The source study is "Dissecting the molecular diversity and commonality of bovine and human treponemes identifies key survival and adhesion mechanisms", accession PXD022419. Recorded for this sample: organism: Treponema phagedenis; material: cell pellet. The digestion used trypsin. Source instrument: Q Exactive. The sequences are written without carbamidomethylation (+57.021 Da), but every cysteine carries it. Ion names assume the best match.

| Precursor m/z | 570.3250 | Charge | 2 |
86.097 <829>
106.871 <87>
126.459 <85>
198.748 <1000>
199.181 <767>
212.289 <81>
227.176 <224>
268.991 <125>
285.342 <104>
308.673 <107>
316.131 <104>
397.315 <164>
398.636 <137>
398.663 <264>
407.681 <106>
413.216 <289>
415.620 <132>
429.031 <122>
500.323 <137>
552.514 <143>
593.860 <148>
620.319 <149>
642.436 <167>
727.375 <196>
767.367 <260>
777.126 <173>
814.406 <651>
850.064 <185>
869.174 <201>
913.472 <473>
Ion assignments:
imm L/I: 86.097
a2: 199.181
b2: 227.176
y3: 413.216
y6: 727.375
y7: 814.406
y8: 913.472
Match: IIVSGEKHEK (good, 90%)
PTMs: none; Elemental formula: C50H86N14O16; Calculated mass: 1138.6346 Da; Share of listed intensity explained: 45%; Bonds covered: 4 of 9; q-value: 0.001